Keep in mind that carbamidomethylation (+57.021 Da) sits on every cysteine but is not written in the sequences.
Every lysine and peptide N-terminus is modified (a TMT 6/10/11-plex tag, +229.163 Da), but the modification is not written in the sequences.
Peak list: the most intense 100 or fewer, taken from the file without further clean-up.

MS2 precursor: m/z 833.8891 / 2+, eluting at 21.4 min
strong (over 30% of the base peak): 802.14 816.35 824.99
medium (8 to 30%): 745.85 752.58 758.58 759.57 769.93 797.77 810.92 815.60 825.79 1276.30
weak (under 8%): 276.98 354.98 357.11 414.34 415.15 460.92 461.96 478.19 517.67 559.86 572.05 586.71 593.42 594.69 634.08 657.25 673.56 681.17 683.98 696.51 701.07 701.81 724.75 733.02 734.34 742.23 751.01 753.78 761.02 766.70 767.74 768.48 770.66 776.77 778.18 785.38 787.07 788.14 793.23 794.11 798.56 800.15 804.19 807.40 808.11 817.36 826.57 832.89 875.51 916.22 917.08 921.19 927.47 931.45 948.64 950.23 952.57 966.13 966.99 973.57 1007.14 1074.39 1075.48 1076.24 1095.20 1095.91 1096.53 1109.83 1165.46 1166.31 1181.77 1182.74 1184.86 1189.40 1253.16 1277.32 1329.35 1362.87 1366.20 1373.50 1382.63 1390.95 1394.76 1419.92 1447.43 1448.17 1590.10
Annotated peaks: 276.98 = y3; 751.01 = y8; 966.13 = y10; 1095.20 = y11; 1253.16 = y13; 1366.20 = y14; 572.05 = b4; 701.07 = b5; 802.14 = b6; 916.22 = b7; 1074.39 = b9; 1189.40 = b10; 1276.30 = b11; 460.92 = y5-NH3; 824.99 = parent-H2O²⁺; 917.08 = b7 isotope; 966.99 = y10 isotope; 1277.32 = b11 isotope
Candidate: ALASETNGTDSNGSN (0.99)
Modifications: only the fixed ones; Formula: C62[13C]4H108N19[15N]O30; Monoisotopic mass: 1665.7645 Da; Cleavages seen: 10 of 14; Protein match: Protein phosphatase 3 catalytic subunit alpha (Ppp3ca, P63328); Peptide ends: one end was not made by the enzyme; Order taken from the database: A3-S4, G8-T9, G13-N15

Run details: Species listed for the study: Homo sapiens and Mus musculus. Sample details: material: hippocampus; tmt channels: Ubqln2 knockout and wild type littermates mixed; method: TMT10-plex SPS-MS3, Orbitrap Fusion; fraction: 7. Proteolysis: trypsin. Fragmented using CID. Fragment masses are of low resolution, good to about 0.5 m/z.